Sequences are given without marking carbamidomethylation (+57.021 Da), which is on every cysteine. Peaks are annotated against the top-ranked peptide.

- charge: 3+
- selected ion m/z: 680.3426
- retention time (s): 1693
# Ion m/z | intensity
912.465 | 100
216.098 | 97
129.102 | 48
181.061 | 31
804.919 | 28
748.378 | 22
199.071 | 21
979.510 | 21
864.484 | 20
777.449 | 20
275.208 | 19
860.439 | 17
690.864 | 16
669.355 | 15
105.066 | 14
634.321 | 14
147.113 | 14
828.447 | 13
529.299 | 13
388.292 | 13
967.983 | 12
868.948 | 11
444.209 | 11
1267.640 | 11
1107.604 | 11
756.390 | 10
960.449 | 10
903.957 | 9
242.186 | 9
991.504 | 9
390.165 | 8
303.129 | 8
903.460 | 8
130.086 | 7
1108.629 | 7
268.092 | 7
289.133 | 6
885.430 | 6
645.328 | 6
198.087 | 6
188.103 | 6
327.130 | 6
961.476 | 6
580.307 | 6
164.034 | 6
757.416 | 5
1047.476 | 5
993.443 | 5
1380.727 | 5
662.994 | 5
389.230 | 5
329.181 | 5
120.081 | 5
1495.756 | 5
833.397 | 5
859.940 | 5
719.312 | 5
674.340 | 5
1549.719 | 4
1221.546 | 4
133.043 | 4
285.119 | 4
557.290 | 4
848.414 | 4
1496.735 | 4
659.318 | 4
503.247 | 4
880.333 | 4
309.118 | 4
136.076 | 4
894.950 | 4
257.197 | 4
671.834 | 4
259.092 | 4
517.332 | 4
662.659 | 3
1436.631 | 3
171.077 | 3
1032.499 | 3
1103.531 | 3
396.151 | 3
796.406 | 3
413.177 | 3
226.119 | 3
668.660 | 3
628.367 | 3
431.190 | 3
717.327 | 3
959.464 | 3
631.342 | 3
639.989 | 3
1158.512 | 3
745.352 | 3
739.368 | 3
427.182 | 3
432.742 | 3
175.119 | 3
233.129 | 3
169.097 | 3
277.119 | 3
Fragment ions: 147.113 (y1 +K), 275.208 (y2 +K), 388.292 (y3 +L), 517.332 (y4 +E), 777.449 (y6 +PY), 389.230 (y6++), 864.484 (y7 +S), 432.742 (y7++), 979.510 (y8 +D), 1107.604 (y9 +K), 1267.640 (y10 +C), 634.321 (y10++), 1380.727 (y11 +L), 690.864 (y11++), 1495.756 (y12 +D), 748.378 (y12++), 804.919 (y13++ +L), 868.948 (y14++ +Q), 912.465 (y15++ +S), 216.098 (b2 +SQ), 303.129 (b3 +S), 431.190 (b4 +Q), 129.102 (y1-H2O), 130.086 (y1-NH3), 257.197 (y2-H2O), 739.368 (y12-H2O++), 796.406 (y13-NH3++), 859.940 (y14-H2O++), 860.439 (y14-NH3++), 903.460 (y15-H2O++), 903.957 (y15-NH3++), 967.983 (y16-NH3++), 198.087 (b2-H2O), 199.071 (b2-NH3), 285.119 (b3-H2O), 413.177 (b4-H2O), 1158.512 (b10-NH3), 188.103 (a2), 674.340 (precursor-H2O+++), 242.186 (int. LK), 289.133 (int. CK), 329.181 (int. SQL), 390.165 (int. PYE), 444.209 (int. SQLD), 503.247 (int. PYEL), 631.342 (int. PYELK), 133.043 (C(cam) immonium), 136.076 (Y immonium)
Best candidate: SQSQLDLCKDSPYELKK [confident]
Monoisotopic mass: 2038.0041 Da; Precursor error: +0.9 ppm; Explained intensity: 69%; Residues the ladder does not order: S1-Q2, P12-Y13

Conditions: The fragmentation method was HCD. Sample: chemically synthesised peptides.